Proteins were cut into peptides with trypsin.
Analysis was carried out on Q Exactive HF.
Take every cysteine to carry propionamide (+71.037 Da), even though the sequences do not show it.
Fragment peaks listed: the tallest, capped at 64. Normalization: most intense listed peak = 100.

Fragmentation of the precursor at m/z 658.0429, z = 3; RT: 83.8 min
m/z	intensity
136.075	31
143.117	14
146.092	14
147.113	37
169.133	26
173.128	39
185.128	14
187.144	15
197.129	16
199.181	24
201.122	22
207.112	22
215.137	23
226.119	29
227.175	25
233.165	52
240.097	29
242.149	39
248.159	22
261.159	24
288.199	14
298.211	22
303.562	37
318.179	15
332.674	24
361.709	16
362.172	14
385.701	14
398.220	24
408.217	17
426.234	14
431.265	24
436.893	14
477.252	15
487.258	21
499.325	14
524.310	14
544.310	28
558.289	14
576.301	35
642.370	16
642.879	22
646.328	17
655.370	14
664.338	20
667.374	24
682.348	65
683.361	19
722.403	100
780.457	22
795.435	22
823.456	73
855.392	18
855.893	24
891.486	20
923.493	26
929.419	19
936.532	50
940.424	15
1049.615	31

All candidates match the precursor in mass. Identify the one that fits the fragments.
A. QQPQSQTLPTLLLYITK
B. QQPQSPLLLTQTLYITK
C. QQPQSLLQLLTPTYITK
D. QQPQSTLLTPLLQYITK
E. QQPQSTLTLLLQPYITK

Candidate C, QQPQSLLQLLTPTYITK.

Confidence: 0.99
Fragment ions: 136.075 [imm Y]; 147.113 [y(1)]; 240.097 [b(2)-NH3]; 248.159 [y(2)]; 361.709 [y(6)++]; 362.172 [int. PTY]; 426.234 [int. PQSL]; 524.310 [y(4)]; 576.301 [int. PTYIT]; 664.338 [b(6)-H2O]; 667.374 [int. PQSLLQ]; 682.348 [b(6)]; 722.403 [y(6)]; 795.435 [b(7)]; 823.456 [y(7)]; 923.493 [b(8)]; 936.532 [y(8)]; 1049.615 [y(9)]